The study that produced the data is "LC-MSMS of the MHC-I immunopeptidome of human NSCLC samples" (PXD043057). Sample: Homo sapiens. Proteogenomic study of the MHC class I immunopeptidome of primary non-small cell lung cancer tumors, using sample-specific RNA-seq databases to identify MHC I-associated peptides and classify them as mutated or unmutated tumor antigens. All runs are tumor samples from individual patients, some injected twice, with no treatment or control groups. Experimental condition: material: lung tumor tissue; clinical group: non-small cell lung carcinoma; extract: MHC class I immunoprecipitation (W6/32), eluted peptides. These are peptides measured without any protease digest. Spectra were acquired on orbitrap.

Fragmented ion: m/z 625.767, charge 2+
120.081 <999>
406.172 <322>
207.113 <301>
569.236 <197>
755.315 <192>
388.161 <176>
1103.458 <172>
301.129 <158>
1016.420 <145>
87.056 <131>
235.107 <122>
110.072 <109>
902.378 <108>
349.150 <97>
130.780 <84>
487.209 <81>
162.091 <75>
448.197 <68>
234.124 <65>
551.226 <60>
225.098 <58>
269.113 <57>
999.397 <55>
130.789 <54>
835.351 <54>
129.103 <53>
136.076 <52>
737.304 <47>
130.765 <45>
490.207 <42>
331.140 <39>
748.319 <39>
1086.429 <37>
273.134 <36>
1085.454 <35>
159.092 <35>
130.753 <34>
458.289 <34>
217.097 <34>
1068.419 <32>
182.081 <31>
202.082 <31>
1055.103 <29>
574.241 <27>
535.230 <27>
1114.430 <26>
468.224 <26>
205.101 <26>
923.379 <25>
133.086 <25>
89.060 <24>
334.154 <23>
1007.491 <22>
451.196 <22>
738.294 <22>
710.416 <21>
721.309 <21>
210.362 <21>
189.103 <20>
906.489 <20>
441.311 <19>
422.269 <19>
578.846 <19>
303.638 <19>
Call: FSNFWYHSY [99%]
Chemical formula: C63H71N13O15
Bond coverage: 8 of 8
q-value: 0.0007
Stretches of unproven order: none
Labelled peaks: 120.081 is F immonium, 406.172 is y3, 207.113 is a2, 569.236 is y4, 755.315 is y5, 388.161 is y3-H2O, 1103.458 is y8, 301.129 is internal-YH, 1016.420 is y7, 87.056 is N immonium, 235.107 is b2, 110.072 is H immonium, 902.378 is y6, 349.150 is b3, 487.209 is internal-WYH, 448.197 is internal-NFW, 551.226 is y4-H2O, 225.098 is internal-HS, 269.113 is y2, 999.397 is y7-NH3, 136.076 is Y immonium, 737.304 is y5-H2O, 331.140 is b3-H2O, 1086.429 is y8-NH3, 273.134 is internal-YH-CO, 1085.454 is y8-H2O, 159.092 is W immonium, 217.097 is b2-H2O, 182.081 is y1, 202.082 is internal-SN, 574.241 is internal-WYHS, 535.230 is b8^2, 334.154 is internal-FW